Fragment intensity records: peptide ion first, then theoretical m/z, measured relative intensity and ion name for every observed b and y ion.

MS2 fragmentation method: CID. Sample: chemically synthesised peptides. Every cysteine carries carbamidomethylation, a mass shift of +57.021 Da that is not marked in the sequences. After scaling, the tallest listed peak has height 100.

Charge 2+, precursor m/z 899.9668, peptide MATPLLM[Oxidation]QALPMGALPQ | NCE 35
713.3651 100 "y7"
1086.5686 85 "b10"
1555.8044 80 "b15"
826.4492 40 "y8"
973.4846 9 "b9"
1442.7205 9 "b14"
1285.6643 8 "y12"
1172.5802 7 "y11"
357.2133 6 "y3"
774.3889 6 "b7"
1025.5448 6 "y10"
514.2694 5 "b5"
1495.8011 5 "y14"
627.3535 4 "b6"
1314.6619 3 "b12"
616.3123 2 "y6"
1652.8573 2 "b16"
1183.6213 1 "b11"

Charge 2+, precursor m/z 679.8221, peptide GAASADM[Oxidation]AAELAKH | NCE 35
580.2742 100 "y11++"
615.7928 81 "y12++"
1001.4720 62 "y9"
1075.4724 62 "b12"
886.4451 52 "y8"
1203.5674 48 "b13"
597.3355 38 "y5"
1004.4354 38 "b11"
739.4097 33 "y7"
468.2929 29 "y4"
473.1991 29 "b6"
536.7582 29 "y10++"
891.3513 29 "b10"
1072.5092 29 "y10"
668.3726 24 "y6"
1159.5413 24 "y11"
284.1717 19 "y2"
602.2874 19 "b13++"
355.2088 14 "y3"
762.3087 14 "b9"
287.1350 5 "b4"
358.1721 5 "b5"
443.7262 5 "y8++"
501.2397 5 "y9++"
620.2344 5 "b7"
691.2715 5 "b8"

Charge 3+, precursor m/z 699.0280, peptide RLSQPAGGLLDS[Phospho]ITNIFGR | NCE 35
858.9376 100 "b16++"
379.2088 57 "y3"
707.3835 55 "y6"
932.4719 49 "b17++"
606.3358 36 "y5"
608.2921 36 "y10++"
745.3741 19 "b14++"
497.2956 18 "b10++"
653.3729 18 "b6"
880.4999 18 "b9"
802.3956 17 "b15++"
805.9005 17 "y15++"
492.2929 16 "y4"
638.3083 15 "b12++"
232.1404 14 "y2"
440.7536 14 "b9++"
485.2831 14 "b4"
767.4158 13 "b8"
243.1452 12 "b4++"
554.8091 12 "b11++"
664.8341 11 "y11++"
960.9826 10 "b18++"
987.4659 10 "y8"
1102.4929 10 "y9"
993.5840 9 "b10"
357.2245 7 "b3"
551.7501 7 "y9++"
869.9298 7 "y16++"
384.2116 5 "b8++"
582.3358 5 "b5"
820.4676 5 "y7"
1108.6110 5 "b11"
410.7374 4 "y7++"
710.3944 4 "b7"
721.8556 4 "y13++"
913.4459 4 "y17++"
270.1924 3 "b2"
327.1901 3 "b6++"
494.2366 3 "y8++"
1215.5769 3 "y10"
291.6715 2 "b5++"
355.7008 2 "b7++"
757.3741 2 "y14++"
969.9879 2 "y18++"
354.1954 1 "y6++"

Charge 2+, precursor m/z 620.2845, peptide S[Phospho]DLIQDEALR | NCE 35
731.3682 100 "y6"
509.2007 47 "b4"
844.4523 47 "y7"
396.1166 42 "b3"
603.3097 36 "y5"
359.2401 13 "y3"
288.2030 10 "y2"
488.2827 7 "y4"
479.2718 6 "y8++"
637.2593 5 "b5"
283.0326 3 "b2"
422.7298 3 "y7++"
752.2863 3 "b6"
881.3288 3 "b7"
957.5364 3 "y8"
175.1190 2 "y1"
1065.4500 2 "b9"
952.3659 1 "b8"

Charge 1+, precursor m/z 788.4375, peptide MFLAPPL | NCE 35
326.2074 100 "y3"
560.2901 9 "b5"
397.2445 7 "y4"
657.3429 6 "b6"
229.1547 5 "y2"
463.2374 2 "b4"
510.3286 2 "y5"

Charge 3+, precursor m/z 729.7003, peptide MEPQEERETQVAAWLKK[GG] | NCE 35
963.9725 100 "b16++"
688.4141 55 "y4"
759.4512 50 "y5"
679.3063 43 "b11++"
714.8248 43 "b12++"
830.4883 40 "y6"
629.7720 35 "b10++"
261.1557 30 "y1"
502.3347 25 "y3"
750.3434 20 "b13++"
900.3880 20 "b7"
843.3831 18 "b14++"
389.2507 12 "y2"
786.9283 12 "y12++"
929.5567 12 "y7"
486.2017 8 "b4"
565.7428 8 "b9++"
615.2443 8 "b5"
851.4496 5 "y13++"
915.4789 5 "y14++"
1028.5265 5 "y16++"
1029.4305 5 "b8"
415.7478 3 "y6++"
515.2189 3 "b8++"
579.8351 3 "y9++"
644.3564 3 "y10++"
1057.6152 3 "y8"
1258.5369 3 "b10"